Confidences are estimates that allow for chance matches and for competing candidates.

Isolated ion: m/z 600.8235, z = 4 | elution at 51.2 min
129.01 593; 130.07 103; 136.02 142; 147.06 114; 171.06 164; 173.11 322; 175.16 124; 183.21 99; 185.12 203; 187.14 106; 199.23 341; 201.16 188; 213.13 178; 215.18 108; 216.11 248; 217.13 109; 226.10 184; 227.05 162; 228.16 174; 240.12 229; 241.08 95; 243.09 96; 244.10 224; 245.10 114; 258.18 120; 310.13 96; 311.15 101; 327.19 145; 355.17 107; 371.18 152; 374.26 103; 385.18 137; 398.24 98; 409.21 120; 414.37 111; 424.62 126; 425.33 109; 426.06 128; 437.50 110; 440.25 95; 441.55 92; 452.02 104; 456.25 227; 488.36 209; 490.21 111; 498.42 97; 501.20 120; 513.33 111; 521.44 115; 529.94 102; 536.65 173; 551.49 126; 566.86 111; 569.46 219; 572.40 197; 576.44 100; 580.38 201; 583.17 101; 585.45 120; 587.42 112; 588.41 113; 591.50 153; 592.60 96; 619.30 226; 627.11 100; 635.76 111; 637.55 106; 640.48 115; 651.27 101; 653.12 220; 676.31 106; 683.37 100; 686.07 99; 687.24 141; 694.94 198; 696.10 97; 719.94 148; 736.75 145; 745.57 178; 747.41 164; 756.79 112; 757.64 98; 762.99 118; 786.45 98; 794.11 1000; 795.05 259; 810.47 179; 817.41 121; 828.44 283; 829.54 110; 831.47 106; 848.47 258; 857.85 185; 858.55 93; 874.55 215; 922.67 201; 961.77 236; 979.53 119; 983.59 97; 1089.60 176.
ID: NETVIEKPTDALQITKEEVSR - 99%
Calculated monoisotopic mass: 2399.2544 Da; Precursor mass error: +4.4 ppm; Explained intensity: 24%; Backbone bonds with an ion: 13 of 20; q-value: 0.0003; Protein match: Titin (TTN, Q8WZ42); Residues: 16362-16382; Order not fixed by the main ion series: N1-E2, V4-I5, E6-K7, A11-L12, Q13-I14, E18-S20
Peak identities: 175.16 = y1, 490.21 = y4, 619.30 = y5, 747.41 = y6, 848.47 = y7, 1089.60 = y9, 637.55 = y11²⁺, 694.94 = y12²⁺, 745.57 = y13²⁺, 794.11 = y14²⁺, 922.67 = y16²⁺, 244.10 = b2, 173.11 = b3²⁺, 226.10 = b2-H2O, 327.19 = b3-H2O, 216.11 = a2

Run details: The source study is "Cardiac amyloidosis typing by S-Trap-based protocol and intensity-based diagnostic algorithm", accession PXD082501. The sample originates from Homo sapiens. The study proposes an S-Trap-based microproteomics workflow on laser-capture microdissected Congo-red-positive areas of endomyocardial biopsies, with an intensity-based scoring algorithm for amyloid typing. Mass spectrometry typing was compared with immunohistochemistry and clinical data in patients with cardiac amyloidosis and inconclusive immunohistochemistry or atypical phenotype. Congo-red-stained endomyocardial biopsy sections; amyloid-rich areas laser-capture microdissected; S-Trap trypsin digestion; label-free nanoLC-MS/MS on Orbitrap Fusion. Experimental condition: material: endomyocardial biopsy, amyloid-rich microdissected area; clinical group: cardiac amyloidosis; extract: S-Trap tryptic digest. The proteins underwent trypsin digestion. Instrument used: Orbitrap Fusion. Fragmentation used: HCD. MS2 resolution: low (0.5 m/z tolerance).